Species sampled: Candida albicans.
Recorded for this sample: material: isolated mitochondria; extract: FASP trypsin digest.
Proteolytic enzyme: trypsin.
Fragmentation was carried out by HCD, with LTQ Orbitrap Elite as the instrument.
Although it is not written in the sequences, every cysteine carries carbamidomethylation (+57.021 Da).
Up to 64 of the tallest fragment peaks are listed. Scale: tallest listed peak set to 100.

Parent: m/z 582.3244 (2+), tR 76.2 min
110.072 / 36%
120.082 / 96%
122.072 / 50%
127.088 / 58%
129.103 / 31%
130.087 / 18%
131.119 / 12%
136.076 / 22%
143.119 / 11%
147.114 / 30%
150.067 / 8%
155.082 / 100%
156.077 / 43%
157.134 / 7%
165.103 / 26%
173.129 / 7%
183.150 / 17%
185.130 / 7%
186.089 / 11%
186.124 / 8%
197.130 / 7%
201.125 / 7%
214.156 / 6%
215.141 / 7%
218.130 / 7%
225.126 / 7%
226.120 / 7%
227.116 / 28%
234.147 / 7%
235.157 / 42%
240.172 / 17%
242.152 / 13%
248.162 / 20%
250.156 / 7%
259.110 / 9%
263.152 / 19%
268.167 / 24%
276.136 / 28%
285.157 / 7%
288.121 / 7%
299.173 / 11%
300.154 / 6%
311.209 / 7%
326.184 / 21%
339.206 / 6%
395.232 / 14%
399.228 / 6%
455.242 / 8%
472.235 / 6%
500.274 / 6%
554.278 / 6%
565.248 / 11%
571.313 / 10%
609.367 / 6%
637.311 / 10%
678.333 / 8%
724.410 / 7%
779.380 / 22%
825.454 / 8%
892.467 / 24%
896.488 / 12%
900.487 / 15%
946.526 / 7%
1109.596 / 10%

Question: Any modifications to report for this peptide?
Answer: No modification to report.

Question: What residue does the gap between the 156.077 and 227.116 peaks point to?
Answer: The observed gap, 71.039, agrees with the residue mass of alanine (A), 71.037.

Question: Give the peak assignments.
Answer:
y1 +H: 156.077
y2 +A: 227.116
y3 +V: 326.184
y7: 724.410
y8 +T: 825.454
y9 +A: 896.488
b2 +GP: 155.082
b3 +I: 268.167
b4 +A: 339.206
b3-H2O: 250.156
a2: 127.088
a3: 240.172
a4: 311.209
int. TAD: 288.121
int. ADLV: 399.228
imm(H): 110.072

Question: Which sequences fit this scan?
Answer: GPIATADLVVAH
Assignment confidence: very high, 99%
Competing matches: none in contention

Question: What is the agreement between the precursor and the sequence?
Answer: We calculate m/z 582.3246, so the error is -0.3 ppm.

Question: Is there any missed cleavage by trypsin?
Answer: No missed cleavages.

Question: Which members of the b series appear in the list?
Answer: b2, b3 and b4.

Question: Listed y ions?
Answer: y1, y2, y3, y7, y8 and y9.